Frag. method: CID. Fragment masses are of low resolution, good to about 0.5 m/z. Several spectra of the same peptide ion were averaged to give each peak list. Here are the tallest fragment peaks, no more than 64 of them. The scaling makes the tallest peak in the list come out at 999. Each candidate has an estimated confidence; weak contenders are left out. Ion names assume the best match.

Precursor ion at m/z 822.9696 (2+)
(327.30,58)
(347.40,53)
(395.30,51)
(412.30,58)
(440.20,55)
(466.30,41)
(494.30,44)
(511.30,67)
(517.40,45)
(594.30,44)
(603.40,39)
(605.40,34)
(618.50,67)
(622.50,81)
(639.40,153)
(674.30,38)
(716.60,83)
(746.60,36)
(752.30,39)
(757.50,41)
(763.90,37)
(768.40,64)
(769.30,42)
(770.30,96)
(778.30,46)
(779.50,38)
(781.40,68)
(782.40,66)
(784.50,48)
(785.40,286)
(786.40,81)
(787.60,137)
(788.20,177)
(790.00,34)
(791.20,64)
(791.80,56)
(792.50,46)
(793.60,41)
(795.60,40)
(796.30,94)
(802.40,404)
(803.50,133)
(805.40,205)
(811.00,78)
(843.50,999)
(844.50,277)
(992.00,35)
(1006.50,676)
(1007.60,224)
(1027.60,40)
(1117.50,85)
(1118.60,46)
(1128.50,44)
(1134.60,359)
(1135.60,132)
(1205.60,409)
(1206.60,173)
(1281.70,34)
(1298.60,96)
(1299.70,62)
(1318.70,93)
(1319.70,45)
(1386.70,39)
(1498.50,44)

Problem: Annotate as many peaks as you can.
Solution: 517.40 is y5, 843.50 is y8 +PQT, 1006.50 is y9 +Y, 1134.60 is y10 +Q, 1205.60 is y11 +A, 603.40 is y11++, 1318.70 is y12 +L, 716.60 is y13++ +L, 327.30 is b3 +VNL, 440.20 is b4 +L, 511.30 is b5 +A, 639.40 is b6 +Q, 802.40 is b7 +Y, 1027.60 is b9 +PQ, 1128.50 is b10 +T, 1298.60 is b12 +GL, 1117.50 is y10-NH3, 494.30 is b5-NH3, 784.50 is b7-H2O, 785.40 is b7-NH3, 1281.70 is b12-NH3, 412.30 is a4, 786.40 is b7-NH3 isotope, 803.50 is b7 isotope, 844.50 is y8 isotope, 1007.60 is y9 isotope, 1118.60 is y10-NH3 isotope, 1135.60 is y10 isotope, 1206.60 is y11 isotope, 1299.70 is b12 isotope, 1319.70 is y12 isotope

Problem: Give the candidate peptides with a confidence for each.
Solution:
1. VNLLAQYPQTGLSLK (confidence 99%)

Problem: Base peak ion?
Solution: You are looking at y8 at m/z 843.50, which corresponds to the last 8 residues (PQTGLSLK), charge 1+.